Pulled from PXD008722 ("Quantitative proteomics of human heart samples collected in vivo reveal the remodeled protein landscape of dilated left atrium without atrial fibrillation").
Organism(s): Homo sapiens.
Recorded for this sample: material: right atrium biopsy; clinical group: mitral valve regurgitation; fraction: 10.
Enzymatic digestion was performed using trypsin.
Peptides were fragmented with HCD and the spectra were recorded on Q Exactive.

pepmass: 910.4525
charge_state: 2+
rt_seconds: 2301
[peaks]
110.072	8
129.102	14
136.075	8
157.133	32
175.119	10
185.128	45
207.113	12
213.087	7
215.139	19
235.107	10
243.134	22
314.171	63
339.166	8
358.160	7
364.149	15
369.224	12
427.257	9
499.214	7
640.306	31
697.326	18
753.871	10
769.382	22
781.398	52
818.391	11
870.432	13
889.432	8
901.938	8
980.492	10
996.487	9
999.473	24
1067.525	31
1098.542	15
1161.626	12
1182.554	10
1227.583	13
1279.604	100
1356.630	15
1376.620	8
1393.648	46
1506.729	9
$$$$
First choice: AIEINPDSAQPYKW(diox)R
Probability: 85%
Modifications: dioxidation on W14
Molecular formula: C81H122N22O26
Calculated monoisotopic mass: 1818.8901 Da
Intensity explained: 72%
Bond coverage: 9 of 14
Order not shown by the fragments: A1-I2, A9-Q10, P11-W14
Labelled peaks: 175.12 y1, 781.40 y5, 980.49 y7, 1067.53 y8, 1182.55 y9, 1279.60 y10, 640.31 y10 2+, 1393.65 y11, 697.33 y11 2+, 1506.73 y12, 753.87 y12 2+, 818.39 y13 2+, 185.13 b2, 314.17 b3, 427.26 b4, 1376.62 y11-NH3, 157.13 a2, 901.94 precursor-NH3 2+, 213.09 PD internal, 215.14 IE-CO internal, 243.13 IE internal, 499.21 PDSAQ internal, 136.08 immonium Y